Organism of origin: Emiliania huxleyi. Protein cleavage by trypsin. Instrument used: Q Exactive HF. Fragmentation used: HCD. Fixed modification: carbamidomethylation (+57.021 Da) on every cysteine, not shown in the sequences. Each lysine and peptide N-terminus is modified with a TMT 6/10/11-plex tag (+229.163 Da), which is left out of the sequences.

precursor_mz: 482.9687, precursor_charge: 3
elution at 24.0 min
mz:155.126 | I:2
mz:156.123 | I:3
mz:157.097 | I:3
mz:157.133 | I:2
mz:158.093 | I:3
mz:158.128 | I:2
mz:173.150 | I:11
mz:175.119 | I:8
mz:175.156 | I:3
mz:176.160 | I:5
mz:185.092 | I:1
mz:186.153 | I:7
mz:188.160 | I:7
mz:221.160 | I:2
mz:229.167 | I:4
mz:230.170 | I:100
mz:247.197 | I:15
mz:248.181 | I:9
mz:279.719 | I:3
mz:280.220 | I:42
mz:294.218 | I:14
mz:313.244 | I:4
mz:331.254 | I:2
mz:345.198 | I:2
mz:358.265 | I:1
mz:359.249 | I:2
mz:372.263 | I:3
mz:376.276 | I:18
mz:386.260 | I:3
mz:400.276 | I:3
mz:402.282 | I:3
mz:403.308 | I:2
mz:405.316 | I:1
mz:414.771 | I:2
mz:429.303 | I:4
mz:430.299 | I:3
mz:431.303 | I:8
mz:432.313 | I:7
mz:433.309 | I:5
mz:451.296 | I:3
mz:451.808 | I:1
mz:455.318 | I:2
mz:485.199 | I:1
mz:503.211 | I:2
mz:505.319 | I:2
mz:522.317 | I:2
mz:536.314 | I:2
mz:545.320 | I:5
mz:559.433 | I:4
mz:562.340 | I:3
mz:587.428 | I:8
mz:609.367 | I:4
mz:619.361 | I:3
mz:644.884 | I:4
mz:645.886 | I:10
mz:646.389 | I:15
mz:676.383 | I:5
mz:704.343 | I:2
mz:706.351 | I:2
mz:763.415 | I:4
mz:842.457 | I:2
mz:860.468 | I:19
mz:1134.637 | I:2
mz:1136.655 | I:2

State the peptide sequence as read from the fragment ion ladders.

The 3+ precursor at m/z 482.9687 corresponds to a neutral mass of 1445.884 Da.

For the y series, read from the C-terminus and start from water plus a proton (19.018):
y1 376.276: +357.258 = K(+229.16)
y2 505.319: +129.043 = E
y3 562.340: +57.021 = G
y4 619.361: +57.021 = G
y5 676.383: +57.022 = G
y6 763.415: +87.032 = S
y7 860.468: +97.053 = P
Difference between MH+ and the last y ion: 586.42 = K(+229.16) with the terminal +229.16

The matching sequence is KPSGGGEK, which has a calculated mass of 1445.881 Da.

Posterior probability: 99%
Peak annotations:
y1: 376.276
y2: 505.319
y3: 562.340
y4: 619.361
y5: 676.383
y6: 763.415
y7: 860.468
b1: 587.428
b1^2+: 294.218
b3^2+: 386.260
b4^2+: 414.771
b7^2+: 536.314
y1-H2O: 358.265
y1-NH3: 359.249
y7-H2O: 842.457
a1: 559.433
internal PSGGGE: 485.199
tag ion: 230.170